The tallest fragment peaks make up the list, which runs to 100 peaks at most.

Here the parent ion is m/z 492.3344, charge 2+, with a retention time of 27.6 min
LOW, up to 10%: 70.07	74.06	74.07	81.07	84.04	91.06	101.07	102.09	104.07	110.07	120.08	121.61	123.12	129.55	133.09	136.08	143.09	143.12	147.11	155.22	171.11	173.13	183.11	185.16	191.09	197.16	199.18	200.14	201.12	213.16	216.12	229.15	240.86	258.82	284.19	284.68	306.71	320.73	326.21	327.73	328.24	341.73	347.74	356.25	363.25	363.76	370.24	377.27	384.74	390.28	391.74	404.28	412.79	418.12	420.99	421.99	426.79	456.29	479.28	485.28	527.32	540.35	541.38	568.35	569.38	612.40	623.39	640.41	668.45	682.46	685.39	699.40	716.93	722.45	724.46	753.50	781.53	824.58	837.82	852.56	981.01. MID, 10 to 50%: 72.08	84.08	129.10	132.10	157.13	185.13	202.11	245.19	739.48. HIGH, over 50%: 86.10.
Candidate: KAKQLVALL - confident, 98%
Chemical formula: C46H86N12O11 | Theoretical neutral mass: 982.6539 Da | Bonds covered: 7 of 8 | Neutral mass: 982.654 Da
Peak annotations:
immonium V 72.08
immonium Q-NH3 84.04
immonium K-NH3 84.08
immonium L/I 86.10
immonium Q 101.07
y1 132.10
int. VA-CO 143.12
int. AL-CO 157.13
int. VA 171.11
b2-NH3 183.11
int. AL 185.13
int. LV-CO 185.16
b2 200.14
int. LV 213.16
y2 245.19
b6-NH3^2 326.21
b3 328.24
b7^2 370.24
b8^2 426.79
b4 456.29
a5 541.38
b5 569.38
b6 668.45
b7-NH3 722.45
b7 739.48
a8 824.58
b8 852.56

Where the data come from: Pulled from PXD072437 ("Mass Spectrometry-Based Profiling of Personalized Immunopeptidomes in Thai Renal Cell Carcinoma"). The sample under study is from Homo sapiens. Tissue pulverised and lysed; HLA class I complexes immunopurified with W6/32 antibody on Protein G; peptides eluted in 10% acetic acid; offline RP-HPLC into 11 pooled fractions; nano LC-MS/MS on Q Exactive, label-free. Conditions of this sample: material: kidney tumour tissue; clinical group: renal cell carcinoma; extract: HLA class I immunopeptides (W6/32 immunoprecipitation); fraction: 5. Digestion protocol: none (no protease). Tandem mass spectra were obtained on Q Exactive HF.